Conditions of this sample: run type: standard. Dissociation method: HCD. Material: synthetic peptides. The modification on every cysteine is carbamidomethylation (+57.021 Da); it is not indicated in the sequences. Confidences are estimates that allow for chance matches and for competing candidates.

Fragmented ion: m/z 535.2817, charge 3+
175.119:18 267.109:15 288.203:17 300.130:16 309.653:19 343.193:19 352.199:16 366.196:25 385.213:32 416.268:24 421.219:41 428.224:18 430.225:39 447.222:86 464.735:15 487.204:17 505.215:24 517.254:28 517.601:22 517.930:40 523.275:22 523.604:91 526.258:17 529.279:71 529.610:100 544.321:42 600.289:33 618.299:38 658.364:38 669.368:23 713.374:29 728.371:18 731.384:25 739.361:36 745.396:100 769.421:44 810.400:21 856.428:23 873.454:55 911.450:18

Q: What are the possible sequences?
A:
1) EHTHLLQSNQQLR | 99%

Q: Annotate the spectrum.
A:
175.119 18 y1
267.109 15 b2
288.203 17 y2
300.130 16 none
309.653 19 b5++
343.193 19 none
352.199 16 internal-THL
366.196 25 b6++
385.213 32 none
416.268 24 none
421.219 41 b7-H2O++
428.224 18 y7-H2O++
430.225 39 b7++
447.222 86 none
464.735 15 b8-H2O++
487.204 17 b4-H2O
505.215 24 b4
517.254 28 none
517.601 22 none
517.930 40 none
523.275 22 none
523.604 91 none
526.258 17 none
529.279 71 precursor-H2O+++
529.610 100 precursor-NH3+++
544.321 42 y4
600.289 33 b5-H2O
618.299 38 b5
658.364 38 y5
669.368 23 y11++
713.374 29 b6-H2O
728.371 18 y6-NH3
731.384 25 b6
739.361 36 none
745.396 100 y6
769.421 44 none
810.400 21 none
856.428 23 y7-NH3
873.454 55 y7
911.450 18 none

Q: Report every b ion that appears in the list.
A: b2, b4, b5, b6 and b7.

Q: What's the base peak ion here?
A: The identity of the m/z 529.610 peak is precursor-NH3+++: the whole peptide after loss of ammonia.